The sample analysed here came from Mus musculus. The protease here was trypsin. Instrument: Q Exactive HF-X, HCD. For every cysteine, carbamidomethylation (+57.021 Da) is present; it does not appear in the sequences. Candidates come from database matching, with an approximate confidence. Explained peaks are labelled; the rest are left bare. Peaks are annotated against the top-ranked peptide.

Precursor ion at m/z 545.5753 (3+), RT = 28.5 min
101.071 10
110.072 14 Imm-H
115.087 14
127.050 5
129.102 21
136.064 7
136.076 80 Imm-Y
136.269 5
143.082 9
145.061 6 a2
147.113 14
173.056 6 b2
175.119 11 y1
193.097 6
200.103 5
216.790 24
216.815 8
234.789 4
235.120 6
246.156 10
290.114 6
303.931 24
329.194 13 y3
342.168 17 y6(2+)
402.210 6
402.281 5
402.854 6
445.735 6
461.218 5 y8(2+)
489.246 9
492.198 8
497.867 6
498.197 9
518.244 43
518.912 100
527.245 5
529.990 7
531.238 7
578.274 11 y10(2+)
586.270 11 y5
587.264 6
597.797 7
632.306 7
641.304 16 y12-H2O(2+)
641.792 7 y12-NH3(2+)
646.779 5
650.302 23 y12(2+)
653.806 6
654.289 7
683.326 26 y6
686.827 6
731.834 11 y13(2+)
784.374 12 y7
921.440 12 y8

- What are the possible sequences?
  1. DGYGSPHHTPPCGPR, almost certain

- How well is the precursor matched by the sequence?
  The computed m/z is 545.5758; the error is therefore -0.9 ppm.

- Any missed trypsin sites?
  The peptide contains none.

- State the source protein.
  M-phase-specific PLK1-interacting protein (Mplkip, Q9D011), residues 42 to 56.

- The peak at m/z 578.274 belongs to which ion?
  m/z 578.274 corresponds to y10(2+), i.e. the last 10 residues (PHHTPPCGPR), charge 2+.